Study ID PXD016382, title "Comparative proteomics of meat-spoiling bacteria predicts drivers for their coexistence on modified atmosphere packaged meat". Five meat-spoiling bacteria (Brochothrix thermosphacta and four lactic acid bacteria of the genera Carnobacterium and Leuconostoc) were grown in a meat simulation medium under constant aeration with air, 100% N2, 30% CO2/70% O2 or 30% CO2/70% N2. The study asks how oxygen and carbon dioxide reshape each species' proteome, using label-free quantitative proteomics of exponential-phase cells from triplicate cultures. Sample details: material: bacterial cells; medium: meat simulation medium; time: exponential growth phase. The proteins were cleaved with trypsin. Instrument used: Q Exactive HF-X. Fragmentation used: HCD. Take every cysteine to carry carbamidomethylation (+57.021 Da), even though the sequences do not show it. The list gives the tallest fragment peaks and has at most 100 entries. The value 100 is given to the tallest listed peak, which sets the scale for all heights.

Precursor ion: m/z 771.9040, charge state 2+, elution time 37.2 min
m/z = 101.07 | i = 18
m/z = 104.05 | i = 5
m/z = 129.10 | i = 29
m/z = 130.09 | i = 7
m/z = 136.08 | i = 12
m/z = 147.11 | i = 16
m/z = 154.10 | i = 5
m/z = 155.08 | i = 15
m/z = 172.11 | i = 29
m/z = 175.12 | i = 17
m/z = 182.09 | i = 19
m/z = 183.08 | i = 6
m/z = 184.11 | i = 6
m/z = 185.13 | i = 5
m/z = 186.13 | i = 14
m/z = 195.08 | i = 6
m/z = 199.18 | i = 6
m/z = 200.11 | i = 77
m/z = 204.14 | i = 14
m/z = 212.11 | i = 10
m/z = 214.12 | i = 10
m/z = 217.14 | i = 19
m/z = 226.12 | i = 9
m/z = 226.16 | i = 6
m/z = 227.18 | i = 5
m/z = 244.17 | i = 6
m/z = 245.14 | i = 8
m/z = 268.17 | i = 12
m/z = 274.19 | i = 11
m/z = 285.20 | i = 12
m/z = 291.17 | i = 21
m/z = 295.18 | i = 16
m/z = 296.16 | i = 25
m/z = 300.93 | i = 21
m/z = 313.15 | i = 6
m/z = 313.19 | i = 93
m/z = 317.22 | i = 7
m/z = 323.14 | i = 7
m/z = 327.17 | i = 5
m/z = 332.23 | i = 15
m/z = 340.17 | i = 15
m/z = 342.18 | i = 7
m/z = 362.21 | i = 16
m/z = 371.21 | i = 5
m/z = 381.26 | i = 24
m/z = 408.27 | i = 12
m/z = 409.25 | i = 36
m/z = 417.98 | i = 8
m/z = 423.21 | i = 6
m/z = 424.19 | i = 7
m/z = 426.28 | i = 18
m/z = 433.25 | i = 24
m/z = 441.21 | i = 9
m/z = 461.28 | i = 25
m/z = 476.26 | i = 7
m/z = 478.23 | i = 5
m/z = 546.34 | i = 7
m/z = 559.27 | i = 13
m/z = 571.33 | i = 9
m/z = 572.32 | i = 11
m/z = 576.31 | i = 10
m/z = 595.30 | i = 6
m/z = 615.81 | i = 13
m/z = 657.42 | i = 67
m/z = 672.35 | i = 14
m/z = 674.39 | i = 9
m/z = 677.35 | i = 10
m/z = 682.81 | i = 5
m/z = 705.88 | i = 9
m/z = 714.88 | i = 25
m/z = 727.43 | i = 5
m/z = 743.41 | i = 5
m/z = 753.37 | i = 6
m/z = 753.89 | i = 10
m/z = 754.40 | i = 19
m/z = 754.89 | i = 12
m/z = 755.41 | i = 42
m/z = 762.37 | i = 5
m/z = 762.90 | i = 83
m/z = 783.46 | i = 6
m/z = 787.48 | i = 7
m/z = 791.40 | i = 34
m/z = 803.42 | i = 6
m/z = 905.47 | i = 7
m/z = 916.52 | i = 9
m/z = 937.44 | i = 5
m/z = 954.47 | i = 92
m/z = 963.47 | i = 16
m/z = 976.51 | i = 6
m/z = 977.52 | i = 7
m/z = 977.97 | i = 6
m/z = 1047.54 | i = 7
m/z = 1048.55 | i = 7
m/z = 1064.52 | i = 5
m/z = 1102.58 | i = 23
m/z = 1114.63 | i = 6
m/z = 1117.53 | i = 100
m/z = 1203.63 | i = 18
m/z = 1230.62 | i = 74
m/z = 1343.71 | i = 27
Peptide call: AQIIQWFPGHM[Oxidation]AK
Confidence: more likely than not
Could also be: n/a
Measured neutral mass: 1541.793 Da
Peak identities:
101.07 immonium Q
104.05 immonium M
129.10 y1-H2O
130.09 y1-NH3
147.11 y1
155.08 int PG
172.11 a2
182.09 b2-H2O
183.08 b2-NH3
199.18 int II-CO
200.11 b2
227.18 int II
285.20 a3
295.18 b3-H2O
296.16 b3-NH3
313.19 b3
408.27 b4-H2O
409.25 b4-NH3
426.28 b4
559.27 y5
615.81 y10++
672.35 y11++
762.90 prec-H2O++
1117.53 y9
1230.62 y10
1343.71 y11